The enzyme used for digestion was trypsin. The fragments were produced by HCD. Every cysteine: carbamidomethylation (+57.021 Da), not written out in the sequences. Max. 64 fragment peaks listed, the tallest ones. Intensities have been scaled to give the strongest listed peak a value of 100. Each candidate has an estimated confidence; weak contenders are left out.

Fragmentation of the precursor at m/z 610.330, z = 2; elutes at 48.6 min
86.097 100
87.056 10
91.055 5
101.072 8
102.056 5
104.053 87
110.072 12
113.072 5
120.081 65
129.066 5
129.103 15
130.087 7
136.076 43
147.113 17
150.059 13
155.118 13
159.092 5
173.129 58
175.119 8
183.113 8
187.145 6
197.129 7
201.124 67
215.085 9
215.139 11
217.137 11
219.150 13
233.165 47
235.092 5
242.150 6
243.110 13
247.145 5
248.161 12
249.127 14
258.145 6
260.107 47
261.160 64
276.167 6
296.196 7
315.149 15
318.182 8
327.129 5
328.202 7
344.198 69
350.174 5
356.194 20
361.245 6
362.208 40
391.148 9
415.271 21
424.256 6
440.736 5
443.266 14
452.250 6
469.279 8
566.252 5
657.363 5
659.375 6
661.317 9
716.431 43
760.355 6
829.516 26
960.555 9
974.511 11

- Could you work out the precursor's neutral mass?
  1218.645 Da. Working: subtract the proton mass 1.00728 from the m/z, then multiply by 2.

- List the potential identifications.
  AGMMIGANLITK 99%

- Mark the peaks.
  imm. L/I (86.097); imm. M (104.053); b3 (260.107); y7 (716.431); y8 (829.516); int. IGAN (356.194); y1 (147.113); y1-H2O (129.103); int. GAN (243.110); y2 (248.161); imm. N (87.056); b4 (391.148); y9 (960.555); a2 (101.072); y1-NH3 (130.087); int. IGA (242.150); y3 (361.245); b2 (129.066)